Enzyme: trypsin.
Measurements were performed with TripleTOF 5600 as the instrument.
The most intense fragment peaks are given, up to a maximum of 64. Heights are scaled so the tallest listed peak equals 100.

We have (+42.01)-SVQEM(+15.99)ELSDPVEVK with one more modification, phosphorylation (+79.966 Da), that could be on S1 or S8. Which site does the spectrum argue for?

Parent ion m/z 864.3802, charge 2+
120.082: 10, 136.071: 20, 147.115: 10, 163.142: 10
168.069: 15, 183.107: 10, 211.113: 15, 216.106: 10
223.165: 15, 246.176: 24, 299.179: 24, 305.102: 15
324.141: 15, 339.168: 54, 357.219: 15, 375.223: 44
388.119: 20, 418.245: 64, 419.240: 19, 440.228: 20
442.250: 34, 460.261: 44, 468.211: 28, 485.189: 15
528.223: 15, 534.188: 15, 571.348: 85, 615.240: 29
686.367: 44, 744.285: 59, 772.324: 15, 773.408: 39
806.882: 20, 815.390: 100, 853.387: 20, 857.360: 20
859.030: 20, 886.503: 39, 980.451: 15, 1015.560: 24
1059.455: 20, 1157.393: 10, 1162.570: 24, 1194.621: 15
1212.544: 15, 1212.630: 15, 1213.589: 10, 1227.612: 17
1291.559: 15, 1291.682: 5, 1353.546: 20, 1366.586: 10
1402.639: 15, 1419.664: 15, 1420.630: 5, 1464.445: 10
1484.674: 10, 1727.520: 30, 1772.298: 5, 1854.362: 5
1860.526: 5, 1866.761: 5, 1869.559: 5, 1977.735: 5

It sits on S1: (+42.01)-S(+79.97)VQEM(+15.99)ELSDPVEVK. What is seen for y7 at 773.408, y8 at 886.503 and y10 at 1162.570 fits S1 and does not fit S8.

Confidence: 0.99
What each peak is:
  815.390 p-H3PO4++
  571.348 y5
  744.285 b6-H3PO4
  339.168 b3-H3PO4
  375.223 y3
  686.367 y6
  773.408 y7
  886.503 y8
  615.240 b5-H3PO4
  468.211 b4-H3PO4
  1162.570 y10
  857.360 b7-H3PO4
  1353.546 b11
  1227.612 y11-CH4SO
  357.219 y3-H2O
  534.188 int QEM(+15.99)E
  1402.639 y12-NH3
  1419.664 y12
  147.115 y1
  1157.393 b9